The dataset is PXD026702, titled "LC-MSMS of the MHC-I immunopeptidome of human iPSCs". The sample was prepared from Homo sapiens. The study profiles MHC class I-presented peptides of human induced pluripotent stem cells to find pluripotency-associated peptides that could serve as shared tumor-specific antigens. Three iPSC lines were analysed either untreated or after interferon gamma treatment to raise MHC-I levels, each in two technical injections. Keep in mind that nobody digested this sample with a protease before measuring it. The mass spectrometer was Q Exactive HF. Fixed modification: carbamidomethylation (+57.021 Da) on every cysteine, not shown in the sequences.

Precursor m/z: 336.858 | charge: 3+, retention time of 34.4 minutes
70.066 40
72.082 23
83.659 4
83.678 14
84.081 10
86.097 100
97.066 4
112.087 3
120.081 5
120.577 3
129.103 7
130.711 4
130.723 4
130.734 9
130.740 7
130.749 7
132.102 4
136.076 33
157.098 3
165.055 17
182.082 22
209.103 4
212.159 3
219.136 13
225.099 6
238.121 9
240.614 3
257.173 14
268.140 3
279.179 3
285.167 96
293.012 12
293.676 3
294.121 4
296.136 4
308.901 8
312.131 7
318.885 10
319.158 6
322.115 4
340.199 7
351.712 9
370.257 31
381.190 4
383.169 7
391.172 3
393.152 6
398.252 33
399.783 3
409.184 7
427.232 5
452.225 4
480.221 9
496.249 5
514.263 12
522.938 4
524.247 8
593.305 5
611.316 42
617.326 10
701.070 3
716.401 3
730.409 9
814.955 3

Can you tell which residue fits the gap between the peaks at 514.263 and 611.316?
For a gap of 97.053, the match is proline (P), with residue mass 97.053.

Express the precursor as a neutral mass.
1007.552 Da, from (m/z − 1.00728) × 3.

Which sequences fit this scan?
RQLPSSHAL
Probability: 99%
Runners-up: -

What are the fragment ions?
86.097: Imm-L/I, 285.167: b2, 611.316: y6, 70.066: Imm-P, 398.252: b3, 370.257: a3, 257.173: a2, 514.263: y5, 480.221: PSSHA internal, 340.199: y3, 409.184: PSSH internal, 312.131: SSH internal, 383.169: SSHA internal, 225.099: SH internal, 496.249: y5-H2O, 593.305: y6-H2O, 427.232: y4, 296.136: SHA internal, 132.102: y1, 209.103: HA internal, 294.121: SSH-H2O internal, 268.140: b2-NH3, 112.087: Imm-R-NH3

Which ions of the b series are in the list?
b2 and b3.